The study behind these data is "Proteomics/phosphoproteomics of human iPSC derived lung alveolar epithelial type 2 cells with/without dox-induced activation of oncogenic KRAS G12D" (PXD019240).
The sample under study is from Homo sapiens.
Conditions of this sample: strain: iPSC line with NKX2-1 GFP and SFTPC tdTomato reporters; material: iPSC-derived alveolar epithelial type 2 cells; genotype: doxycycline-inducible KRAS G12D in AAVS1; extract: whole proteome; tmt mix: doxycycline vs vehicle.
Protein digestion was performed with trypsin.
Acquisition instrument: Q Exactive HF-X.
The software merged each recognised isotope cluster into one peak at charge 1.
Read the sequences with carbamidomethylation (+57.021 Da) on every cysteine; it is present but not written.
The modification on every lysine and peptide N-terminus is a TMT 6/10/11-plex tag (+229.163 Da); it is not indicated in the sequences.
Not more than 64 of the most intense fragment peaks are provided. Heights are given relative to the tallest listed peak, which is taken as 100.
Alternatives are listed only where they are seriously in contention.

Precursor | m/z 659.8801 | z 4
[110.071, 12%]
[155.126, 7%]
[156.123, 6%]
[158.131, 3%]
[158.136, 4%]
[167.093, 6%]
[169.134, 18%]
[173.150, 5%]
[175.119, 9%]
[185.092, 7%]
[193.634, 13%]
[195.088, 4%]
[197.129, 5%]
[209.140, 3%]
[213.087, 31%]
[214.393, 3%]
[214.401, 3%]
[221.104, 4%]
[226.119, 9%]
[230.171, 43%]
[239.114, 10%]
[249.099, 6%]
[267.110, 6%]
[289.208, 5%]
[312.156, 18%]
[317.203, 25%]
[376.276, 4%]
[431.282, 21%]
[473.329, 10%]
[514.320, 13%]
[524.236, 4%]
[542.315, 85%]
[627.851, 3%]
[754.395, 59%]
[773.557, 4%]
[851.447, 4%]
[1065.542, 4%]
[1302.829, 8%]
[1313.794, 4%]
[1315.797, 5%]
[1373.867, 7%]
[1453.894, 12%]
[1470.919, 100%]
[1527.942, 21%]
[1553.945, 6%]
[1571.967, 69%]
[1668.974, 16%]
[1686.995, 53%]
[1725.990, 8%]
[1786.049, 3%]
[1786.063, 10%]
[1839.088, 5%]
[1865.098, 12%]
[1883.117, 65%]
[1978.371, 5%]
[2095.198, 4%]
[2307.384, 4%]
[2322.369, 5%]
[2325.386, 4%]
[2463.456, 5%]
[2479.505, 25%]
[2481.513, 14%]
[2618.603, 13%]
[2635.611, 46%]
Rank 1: SPQPDPVDTPASTKQRPK
Probability: 0.99
Elemental formula: C107[13C]12H197N28[15N]3O35; Theoretical neutral mass: 2635.4902 Da; Intensity explained: 70%; Backbone bonds with an ion: 11 of 17; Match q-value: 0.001; Protein match: Proliferation marker protein Ki-67 (MKI67, P46013); Measured neutral mass: 2635.491 Da; Order not fixed by the main ion series: P2-Q3, P4-D5, S12-R16
Peaks accounted for: y1+ 376.276, y2+ 473.329, y7+ 1302.829, y8+ 1373.867, y9+ 1470.919, y10+ 1571.967, y11+ 1686.995, y12+ 1786.063, y13+ 1883.117, y15+ 2095.198, b1+ 317.203, b3+ 542.315, b5+ 754.395, b6+ 851.447, b8+ 1065.542, y9-NH3+ 1453.894, y10-H2O+ 1553.945, y11-H2O+ 1668.974, y13-H2O+ 1865.098, a1+ 289.208, a3+ 514.320, int PV-CO 169.134, int PD-CO 185.092, int PV 197.129, int PD 213.087, int PQ 226.119, int DPV 312.156, int PDPVD 524.236, cleaved tag 230.171